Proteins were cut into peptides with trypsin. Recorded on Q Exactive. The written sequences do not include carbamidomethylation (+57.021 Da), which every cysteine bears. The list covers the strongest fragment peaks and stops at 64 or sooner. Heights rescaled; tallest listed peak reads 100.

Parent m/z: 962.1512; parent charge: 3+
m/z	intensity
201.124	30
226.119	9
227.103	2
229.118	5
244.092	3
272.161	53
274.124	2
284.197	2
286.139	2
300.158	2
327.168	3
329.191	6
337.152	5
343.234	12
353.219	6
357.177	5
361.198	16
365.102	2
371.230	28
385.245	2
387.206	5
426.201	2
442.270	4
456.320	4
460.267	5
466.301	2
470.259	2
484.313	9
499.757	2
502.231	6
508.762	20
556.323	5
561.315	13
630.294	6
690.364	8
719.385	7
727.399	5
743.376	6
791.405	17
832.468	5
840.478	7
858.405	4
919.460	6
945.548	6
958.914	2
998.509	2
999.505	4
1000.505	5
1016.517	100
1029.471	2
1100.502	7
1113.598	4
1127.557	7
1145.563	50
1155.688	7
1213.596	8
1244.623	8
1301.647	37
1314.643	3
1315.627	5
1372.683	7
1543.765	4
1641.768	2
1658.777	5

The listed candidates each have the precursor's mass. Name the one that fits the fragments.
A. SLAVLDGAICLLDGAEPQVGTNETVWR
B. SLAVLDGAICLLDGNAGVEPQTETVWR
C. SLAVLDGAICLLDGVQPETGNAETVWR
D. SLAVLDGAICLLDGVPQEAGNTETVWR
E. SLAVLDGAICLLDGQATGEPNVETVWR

(B)
b and y ions matched in the spectrum: 14 for A, 22 for B, 15 for C, 15 for D and 14 for E.

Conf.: 0.99
Assignments: 361.198 is y2, 460.267 is y3, 561.315 is y4, 690.364 is y5, 791.405 is y6, 919.460 is y7, 1016.517 is y8, 508.762 is y8²⁺, 1145.563 is y9, 1244.623 is y10, 1301.647 is y11, 1372.683 is y12, 1543.765 is y14, 1658.777 is y15, 201.124 is b2, 272.161 is b3, 371.230 is b4, 484.313 is b5, 727.399 is b8, 840.478 is b9, 1000.505 is b10, 1113.598 is b11, 998.509 is y8-H2O, 499.757 is y8-H2O²⁺, 1127.557 is y9-H2O, 353.219 is b4-H2O, 466.301 is b5-H2O, 343.234 is a4, 456.320 is a5, 226.119 is int PQ, 227.103 is int EP, 229.118 is int LD, 244.092 is int DGA, 274.124 is int IC, 284.197 is int LAV, 286.139 is int LDG, 327.168 is int PQT, 357.177 is int LDGA, 387.206 is int ICL, 502.231 is int CLLD